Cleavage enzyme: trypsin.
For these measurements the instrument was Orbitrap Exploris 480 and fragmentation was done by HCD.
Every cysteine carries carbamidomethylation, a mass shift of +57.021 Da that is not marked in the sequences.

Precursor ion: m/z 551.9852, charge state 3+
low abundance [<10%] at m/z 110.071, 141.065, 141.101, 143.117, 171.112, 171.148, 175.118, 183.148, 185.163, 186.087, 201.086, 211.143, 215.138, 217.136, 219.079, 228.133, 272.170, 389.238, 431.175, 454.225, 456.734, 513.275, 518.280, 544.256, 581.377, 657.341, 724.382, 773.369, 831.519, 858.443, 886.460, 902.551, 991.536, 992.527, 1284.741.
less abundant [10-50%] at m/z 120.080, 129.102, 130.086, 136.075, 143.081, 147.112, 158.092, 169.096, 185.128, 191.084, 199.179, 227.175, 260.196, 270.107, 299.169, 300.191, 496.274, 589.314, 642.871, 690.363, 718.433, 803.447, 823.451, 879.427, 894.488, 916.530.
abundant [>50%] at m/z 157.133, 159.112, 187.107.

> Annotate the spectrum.
147.112 [y1+ +K], 260.196 [y2+ +L], 581.377 [y5+ +AHL], 718.433 [y6+ +H], 831.519 [y7+ +I], 902.551 [y8+ +A], 1284.741 [y12+], 642.871 [y12++], 185.128 [b2+ +AI], 299.169 [b3+ +N], 129.102 [y1-H2O+], 130.086 [y1-NH3+], 157.133 [a2+], 270.107 [PGD internal], 454.225 [PGDLA internal], 110.071 [imm. H]

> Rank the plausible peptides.
AINAPGDLAIHAHLLK (prob. 99%)

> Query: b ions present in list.
b2 and b3.

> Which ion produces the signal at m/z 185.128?
Peak m/z 185.128 -> b2+: the first 2 residues (AI), charge 1+.

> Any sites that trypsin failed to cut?
Missed sites: 0.

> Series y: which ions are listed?
y1, y2, y5, y6, y7, y8 and y12.